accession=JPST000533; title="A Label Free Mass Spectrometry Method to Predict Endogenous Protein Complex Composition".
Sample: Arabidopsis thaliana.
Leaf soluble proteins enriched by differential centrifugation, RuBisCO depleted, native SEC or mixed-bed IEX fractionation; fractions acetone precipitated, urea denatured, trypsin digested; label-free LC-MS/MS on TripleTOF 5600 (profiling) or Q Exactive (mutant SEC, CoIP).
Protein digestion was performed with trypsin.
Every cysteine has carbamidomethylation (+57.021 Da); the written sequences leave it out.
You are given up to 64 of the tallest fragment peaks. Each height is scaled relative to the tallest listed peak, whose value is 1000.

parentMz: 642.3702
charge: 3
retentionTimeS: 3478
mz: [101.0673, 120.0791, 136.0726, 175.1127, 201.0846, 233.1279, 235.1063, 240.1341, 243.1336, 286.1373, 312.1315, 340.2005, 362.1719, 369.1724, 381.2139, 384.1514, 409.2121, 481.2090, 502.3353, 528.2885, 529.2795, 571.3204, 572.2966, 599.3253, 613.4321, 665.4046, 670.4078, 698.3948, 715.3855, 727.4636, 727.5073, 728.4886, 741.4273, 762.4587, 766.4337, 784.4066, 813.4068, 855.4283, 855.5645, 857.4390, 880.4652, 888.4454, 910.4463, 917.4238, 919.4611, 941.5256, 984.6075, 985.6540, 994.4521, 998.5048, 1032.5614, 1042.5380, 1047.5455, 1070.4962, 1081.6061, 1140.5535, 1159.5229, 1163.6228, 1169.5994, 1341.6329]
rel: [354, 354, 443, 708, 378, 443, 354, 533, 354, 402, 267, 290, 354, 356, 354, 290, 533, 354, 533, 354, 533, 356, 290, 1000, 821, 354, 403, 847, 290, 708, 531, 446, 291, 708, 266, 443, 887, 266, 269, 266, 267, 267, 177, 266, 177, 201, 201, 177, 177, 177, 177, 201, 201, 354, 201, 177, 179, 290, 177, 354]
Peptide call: ERIEAVDQEKNLLVLR
Chance of being right: 0.90
Next best: none
Formula: C83H145N25O27
Calculated mass: 1924.0742 Da
Explained intensity: 16%
Cleavages seen: 5 of 15
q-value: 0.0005
Order not fixed by the main ion series: E1-D7, L12-R16
Ion assignments: 381.2139 [b3-H2O], 613.4321 [y5], 727.4636 [y6], 813.4068 [b7], 855.5645 [y7], 984.6075 [y8], 1070.4962 [b9]